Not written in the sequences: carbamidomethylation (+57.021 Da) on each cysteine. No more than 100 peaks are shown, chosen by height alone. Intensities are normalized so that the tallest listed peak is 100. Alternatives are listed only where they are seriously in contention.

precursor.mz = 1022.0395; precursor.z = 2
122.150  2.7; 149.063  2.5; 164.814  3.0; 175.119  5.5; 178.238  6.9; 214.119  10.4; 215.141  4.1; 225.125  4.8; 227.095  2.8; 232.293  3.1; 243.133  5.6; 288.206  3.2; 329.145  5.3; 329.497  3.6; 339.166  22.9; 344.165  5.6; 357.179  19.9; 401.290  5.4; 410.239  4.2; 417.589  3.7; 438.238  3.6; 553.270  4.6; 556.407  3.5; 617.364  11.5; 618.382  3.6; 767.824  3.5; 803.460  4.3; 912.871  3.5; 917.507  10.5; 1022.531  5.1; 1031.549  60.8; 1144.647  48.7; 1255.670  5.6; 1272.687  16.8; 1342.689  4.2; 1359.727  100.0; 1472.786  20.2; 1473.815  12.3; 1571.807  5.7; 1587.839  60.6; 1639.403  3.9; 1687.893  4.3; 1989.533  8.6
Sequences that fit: {"ELNVDLSQINNSVSEIIR": "99%"}
Elemental formula: C86H147N25O32
Precursor mass error: +0.0 ppm
Intensity explained: 83%
Backbone bonds with an ion: 14 of 17
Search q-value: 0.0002
Protein match: E3 UFM1-protein ligase 1 homolog (LOC113497894, A0A7E5VYR9)
Protein's organism: Trichoplusia ni
Residues the ladder does not order: E1-L2, S12-V13, S14-E15
Assignments: 175.12 (y1), 214.12 (int. NV), 215.14 (a2), 225.13 (b2-H2O), 243.13 (b2), 288.21 (y2), 329.15 (int. NVD), 339.17 (b3-H2O), 357.18 (b3), 401.29 (y3), 438.24 (b4-H2O), 553.27 (b5-H2O), 617.36 (y5), 803.46 (y7), 917.51 (y8), 1031.55 (y9), 1144.65 (y10), 1255.67 (y11-NH3), 1272.69 (y11), 1342.69 (y12-NH3), 1359.73 (y12), 1472.79 (y13), 1587.84 (y14)

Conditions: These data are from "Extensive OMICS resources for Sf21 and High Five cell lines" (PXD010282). The study covers Spodoptera frugiperda and Trichoplusia ni. Recorded for this sample: strain: High Five; material: cells; extract: tryptic peptides, high pH reversed-phase prefractionated; method: MaxQuant Andromeda peak list, HCD FTMS. The digesting enzyme was trypsin. Where isotope peaks gave a fragment's charge, it was converted to its singly charged m/z.